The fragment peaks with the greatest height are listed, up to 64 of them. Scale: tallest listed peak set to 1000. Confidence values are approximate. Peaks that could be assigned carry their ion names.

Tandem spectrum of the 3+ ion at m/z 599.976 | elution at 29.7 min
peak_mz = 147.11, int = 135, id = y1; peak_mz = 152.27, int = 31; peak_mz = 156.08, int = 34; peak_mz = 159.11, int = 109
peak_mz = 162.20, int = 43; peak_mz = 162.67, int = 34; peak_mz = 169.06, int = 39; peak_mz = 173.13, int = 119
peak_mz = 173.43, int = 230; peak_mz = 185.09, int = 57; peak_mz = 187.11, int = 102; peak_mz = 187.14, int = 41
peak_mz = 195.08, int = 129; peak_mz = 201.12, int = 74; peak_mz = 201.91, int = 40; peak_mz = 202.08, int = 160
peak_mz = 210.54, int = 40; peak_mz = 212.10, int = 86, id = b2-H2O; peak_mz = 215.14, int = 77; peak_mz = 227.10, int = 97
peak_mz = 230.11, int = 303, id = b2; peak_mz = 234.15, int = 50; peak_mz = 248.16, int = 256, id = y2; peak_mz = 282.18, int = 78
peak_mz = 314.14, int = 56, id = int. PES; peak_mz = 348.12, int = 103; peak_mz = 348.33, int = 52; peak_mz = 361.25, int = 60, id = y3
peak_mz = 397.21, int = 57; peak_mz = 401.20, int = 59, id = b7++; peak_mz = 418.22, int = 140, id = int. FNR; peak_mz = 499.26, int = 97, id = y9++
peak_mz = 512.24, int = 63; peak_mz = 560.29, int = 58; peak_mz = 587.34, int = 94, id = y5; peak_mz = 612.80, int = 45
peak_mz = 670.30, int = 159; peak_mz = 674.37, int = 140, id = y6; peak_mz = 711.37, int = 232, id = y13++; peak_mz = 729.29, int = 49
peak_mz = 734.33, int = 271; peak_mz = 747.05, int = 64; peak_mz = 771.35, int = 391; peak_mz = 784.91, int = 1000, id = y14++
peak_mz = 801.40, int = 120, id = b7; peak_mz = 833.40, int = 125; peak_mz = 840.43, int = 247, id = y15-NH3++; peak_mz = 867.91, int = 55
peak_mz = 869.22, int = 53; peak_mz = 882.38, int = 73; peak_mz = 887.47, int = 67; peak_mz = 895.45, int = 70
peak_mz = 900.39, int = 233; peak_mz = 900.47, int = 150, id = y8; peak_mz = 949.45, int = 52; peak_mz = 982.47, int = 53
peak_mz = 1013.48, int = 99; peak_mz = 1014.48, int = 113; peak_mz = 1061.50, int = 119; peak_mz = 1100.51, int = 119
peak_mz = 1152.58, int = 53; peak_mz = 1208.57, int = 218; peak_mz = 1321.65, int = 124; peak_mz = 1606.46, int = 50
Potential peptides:
- TQFNRPGPPESPEITK: very high
Mods: none | Calculated monoisotopic mass: 1796.9057 Da | Intensity explained: 41% | Backbone bonds with an ion: 9 of 15 | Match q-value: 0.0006 | Neutral mass: 1796.906 Da | Order taken from the database: T1-Q2, N4-G7, P9-E10, P12-E13

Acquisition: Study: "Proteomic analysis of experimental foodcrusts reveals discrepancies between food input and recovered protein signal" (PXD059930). The digest was prepared with trypsin. The instrument was Orbitrap Fusion, and the fragmentation method was HCD.